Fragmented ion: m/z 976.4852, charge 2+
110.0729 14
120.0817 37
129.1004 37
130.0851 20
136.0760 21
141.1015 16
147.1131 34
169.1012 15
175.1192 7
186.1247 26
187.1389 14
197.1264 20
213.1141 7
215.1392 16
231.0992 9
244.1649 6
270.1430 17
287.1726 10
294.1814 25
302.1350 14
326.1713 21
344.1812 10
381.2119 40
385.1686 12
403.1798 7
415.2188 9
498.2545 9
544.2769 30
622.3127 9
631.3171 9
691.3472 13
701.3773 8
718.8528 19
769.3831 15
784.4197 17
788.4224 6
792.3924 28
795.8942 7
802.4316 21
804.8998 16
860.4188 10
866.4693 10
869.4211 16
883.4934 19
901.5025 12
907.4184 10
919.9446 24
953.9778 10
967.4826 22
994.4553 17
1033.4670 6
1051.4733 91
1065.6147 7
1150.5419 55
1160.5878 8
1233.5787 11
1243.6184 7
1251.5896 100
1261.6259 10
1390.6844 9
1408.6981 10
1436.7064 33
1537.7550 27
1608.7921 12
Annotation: 120.08 = immonium F, 130.09 = y1-17, 136.08 = immonium Y, 147.11 = y1, 197.13 = b2-18, 215.14 = b2, 231.10 = int(TE), 287.17 = int(TK[+57.0215]), 294.18 = y2, 302.14 = int(TEA), 326.17 = b3-18, 344.18 = b3, 381.21 = y3, 403.18 = int(TEAT), 415.22 = b4, 498.25 = b5-18, 544.28 = y4, 622.31 = b12-18(2+), 631.32 = b12(2+), 691.35 = y5, 701.38 = b6, 718.85 = y12(2+), 769.38 = y13(2+), 784.42 = b7-18, 792.39 = y6, 795.89 = y14-18(2+), 802.43 = b7, 804.90 = y14(2+), 860.42 = y15-18(2+), 869.42 = y15(2+), 883.49 = b8-18, 901.50 = b8, 907.42 = y7, 919.94 = y16(2+), 967.48 = precursor-18(2+), 994.46 = y8, 1033.47 = y9-18, 1051.47 = y9, 1150.54 = y10, 1160.59 = b11, 1233.58 = y11-18, 1243.62 = b12-18, 1251.59 = y11, 1261.63 = b12, 1390.68 = b13-18, 1408.70 = b13, 1436.71 = y12, 1537.76 = y13, 1608.79 = y14
What it could be:
  ITEATK[+57.0215]TVGSDTFYSFK (0.90)
Formula: C88H134N20O30 | Share of listed intensity explained: 83% | Bond coverage: 16 of 16 | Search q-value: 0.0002 | Source protein: Kininogen-1 (KNG1, P01042) | Species: Homo sapiens

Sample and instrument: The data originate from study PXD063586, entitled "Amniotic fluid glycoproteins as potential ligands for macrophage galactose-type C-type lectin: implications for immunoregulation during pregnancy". The origin of the sample is Homo sapiens. The study tests whether human amniotic fluid glycoproteins bind the macrophage galactose-type C-type lectin (MGL, CLEC10A), a possible immunoregulatory route during pregnancy. Amniotic fluid proteins were isolated by MGL pull-down and by the GalNAc-binding lectins WFL and VVL, and identified by LC-MS/MS. MGL-isolated proteins were also separated by gel into fractions. Recorded for this sample: material: amniotic fluid. The digesting enzyme was trypsin. Data acquired on Orbitrap Exploris 480.